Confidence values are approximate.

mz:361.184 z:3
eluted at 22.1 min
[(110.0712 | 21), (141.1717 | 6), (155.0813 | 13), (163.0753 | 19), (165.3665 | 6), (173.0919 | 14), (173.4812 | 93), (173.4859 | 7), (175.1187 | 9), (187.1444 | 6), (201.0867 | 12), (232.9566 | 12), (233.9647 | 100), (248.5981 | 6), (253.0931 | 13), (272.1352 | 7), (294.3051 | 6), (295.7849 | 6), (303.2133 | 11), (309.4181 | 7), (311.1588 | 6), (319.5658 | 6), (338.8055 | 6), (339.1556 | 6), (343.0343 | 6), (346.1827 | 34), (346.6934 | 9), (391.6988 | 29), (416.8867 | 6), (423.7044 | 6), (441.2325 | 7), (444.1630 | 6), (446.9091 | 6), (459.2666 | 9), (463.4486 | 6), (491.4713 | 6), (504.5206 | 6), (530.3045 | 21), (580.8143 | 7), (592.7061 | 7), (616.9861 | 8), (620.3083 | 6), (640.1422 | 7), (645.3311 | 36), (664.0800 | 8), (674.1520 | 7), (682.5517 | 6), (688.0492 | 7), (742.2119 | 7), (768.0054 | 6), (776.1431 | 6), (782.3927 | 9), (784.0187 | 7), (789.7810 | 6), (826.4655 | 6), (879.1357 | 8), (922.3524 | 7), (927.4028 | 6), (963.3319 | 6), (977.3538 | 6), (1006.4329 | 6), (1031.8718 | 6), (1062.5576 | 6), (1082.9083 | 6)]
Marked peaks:
y1 175.1187
y3 346.1827
y4 459.2666
y5 530.3045
y6 645.3311
y7 782.3927
y7++ 391.6988
y8++ 441.2325
b2 201.0867
y2-NH3 272.1352
a2 173.0919
H immonium 110.0712
Ranking:
1) AEVHDAIGNR (99%)
Mods: none; Chemical formula: C44H72N16O16; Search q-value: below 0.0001; Source protein: SF-assemblin (Q39618); Taxon: Chlamydomonas reinhardtii; Order not fixed by the main ion series: A1-E2, G8-N9

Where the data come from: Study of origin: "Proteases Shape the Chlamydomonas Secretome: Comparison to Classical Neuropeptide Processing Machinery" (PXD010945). Derived from Chlamydomonas reinhardtii. Sample conditions: material: soluble secretome of mating gametes; extract: SDS-PAGE gel slice, tryptic digest. The peptides result from digestion with trypsin. Which instrument and fragmentation? Orbitrap Fusion and HCD.